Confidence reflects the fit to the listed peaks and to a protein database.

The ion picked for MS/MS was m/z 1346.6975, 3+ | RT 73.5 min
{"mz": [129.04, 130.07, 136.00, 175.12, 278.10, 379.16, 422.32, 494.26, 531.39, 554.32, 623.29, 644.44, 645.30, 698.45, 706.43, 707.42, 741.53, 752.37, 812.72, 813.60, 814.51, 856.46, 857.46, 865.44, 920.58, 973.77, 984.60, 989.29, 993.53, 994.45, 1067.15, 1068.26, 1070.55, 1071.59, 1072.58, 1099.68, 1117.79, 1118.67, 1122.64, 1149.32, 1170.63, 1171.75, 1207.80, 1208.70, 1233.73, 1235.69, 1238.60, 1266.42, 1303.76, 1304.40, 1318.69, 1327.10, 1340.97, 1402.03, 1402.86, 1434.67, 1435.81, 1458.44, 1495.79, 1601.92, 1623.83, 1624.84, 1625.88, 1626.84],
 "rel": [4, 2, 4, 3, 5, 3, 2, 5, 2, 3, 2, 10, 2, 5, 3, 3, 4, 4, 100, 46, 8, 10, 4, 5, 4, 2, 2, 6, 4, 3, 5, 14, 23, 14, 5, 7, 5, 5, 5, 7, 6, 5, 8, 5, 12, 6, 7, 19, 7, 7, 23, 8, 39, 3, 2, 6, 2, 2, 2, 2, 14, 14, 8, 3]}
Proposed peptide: KLHDEEIQELQAQIQEQHVQIDVDVSKPDLTAALR at M+1, probability 25%; KLHDEEIQELQ[Deamidated]AQIQEQHVQIDVDVSKPDLTAALR, probability 20%; KLHDEEIQELQAQIQ[Deamidated]EQHVQIDVDVSKPDLTAALR, probability 15%; KLHDEEIQELQAQIQEQ[Deamidated]HVQIDVDVSKPDLTAALR, probability 10%; anything else, probability 30%
Observed mass: 4037.071 Da (M+1 peak)
Ions assigned, taking the likeliest candidate: 175.12 = y1, 379.16 = b3, 494.26 = b4, 531.39 = y5, 623.29 = b5, 644.44 = y6, 645.30 = y6 iso1, 752.37 = b6, 856.46 = y8, 857.46 = y8 iso1, 865.44 = b7, 920.58 = y17++, 984.60 = y9, 993.53 = b8, 994.45 = b8 iso1, 1071.59 = y10, 1072.58 = y10 iso1, 1099.68 = b18++, 1117.79 = y20++, 1122.64 = b9, 1170.63 = y11, 1171.75 = y11 iso1, 1235.69 = b10, 1266.42 = y33+++, 1327.10 = b22++, 1434.67 = b12, 1435.81 = b12 iso1, 1458.44 = y26++

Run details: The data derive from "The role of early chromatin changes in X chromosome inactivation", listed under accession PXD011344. Taxon: Mus musculus. Recorded for this sample: strain: TX1072 female embryonic stem cell line or derived clone; material: embryonic stem cell nuclear extract; extract: anti-FLAG immunoprecipitation, on-bead digest. Digest: trypsin. The fragmentation method was HCD, and the measurements were made on Orbitrap Fusion. Fragment m/z values are accurate only to about 0.5.